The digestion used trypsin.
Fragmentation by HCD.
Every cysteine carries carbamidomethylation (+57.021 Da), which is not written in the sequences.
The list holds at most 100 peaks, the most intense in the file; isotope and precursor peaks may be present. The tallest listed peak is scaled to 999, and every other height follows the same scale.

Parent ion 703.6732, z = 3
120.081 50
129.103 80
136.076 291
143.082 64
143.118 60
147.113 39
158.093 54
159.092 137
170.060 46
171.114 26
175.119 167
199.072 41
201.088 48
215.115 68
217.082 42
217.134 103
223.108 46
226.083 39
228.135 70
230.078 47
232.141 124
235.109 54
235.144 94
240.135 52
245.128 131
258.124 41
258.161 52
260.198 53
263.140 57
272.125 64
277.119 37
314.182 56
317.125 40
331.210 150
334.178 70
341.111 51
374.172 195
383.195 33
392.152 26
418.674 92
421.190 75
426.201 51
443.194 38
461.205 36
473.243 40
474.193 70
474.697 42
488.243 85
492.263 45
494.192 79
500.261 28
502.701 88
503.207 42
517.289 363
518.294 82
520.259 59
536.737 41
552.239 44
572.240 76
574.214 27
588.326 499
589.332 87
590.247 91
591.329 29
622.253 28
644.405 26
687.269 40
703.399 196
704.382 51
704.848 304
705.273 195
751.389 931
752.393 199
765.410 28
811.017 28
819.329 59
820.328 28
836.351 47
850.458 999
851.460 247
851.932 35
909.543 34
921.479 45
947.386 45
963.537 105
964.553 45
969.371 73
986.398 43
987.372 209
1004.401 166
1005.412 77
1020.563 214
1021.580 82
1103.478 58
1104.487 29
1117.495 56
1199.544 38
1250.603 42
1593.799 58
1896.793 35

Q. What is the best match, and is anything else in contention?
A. (+43.01)-VPFESEDNQGIVYAWVGR
Confidence in the match: confident, 99%

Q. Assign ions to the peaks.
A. 120.08 [Imm-F], 136.08 [Imm-Y], 143.08 [b1], 143.12 [internal GI-CO], 158.09 [y1-NH3], 159.09 [Imm-W], 171.11 [internal GI], 175.12 [y1], 199.07 [internal ES-H2O], 215.12 [y2-NH3], 217.08 [internal ES], 217.13 [internal PF-CO], 230.08 [internal DN], 232.14 [y2], 235.11 [internal YA], 235.14 [internal VY-CO], 240.14 [b2], 245.13 [internal PF], 258.12 [internal AW], 263.14 [internal VY], 277.12 [internal FE], 314.18 [y3-NH3], 331.21 [y3], 334.18 [internal VYA], 374.17 [internal PFE], 421.19 [internal YAW], 461.21 [internal PFES], 500.26 [y4-NH3], 517.29 [y4], 518.29 [y4 13C], 520.26 [internal VYAW], 588.33 [y5], 589.33 [y5 13C], 590.25 [internal PFESE], 705.27 [internal PFESED], 751.39 [y6], 752.39 [y6 13C], 850.46 [y7], 851.46 [y7 13C], 963.54 [y8], 1020.56 [y9]

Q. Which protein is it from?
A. Protein flightless-1 homolog (FLII, Q13045), residues 1090 to 1107.

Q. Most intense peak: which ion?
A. m/z 850.458, ion y7, the last 7 residues (VYAWVGR), charge 1+.

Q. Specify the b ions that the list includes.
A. b1 and b2.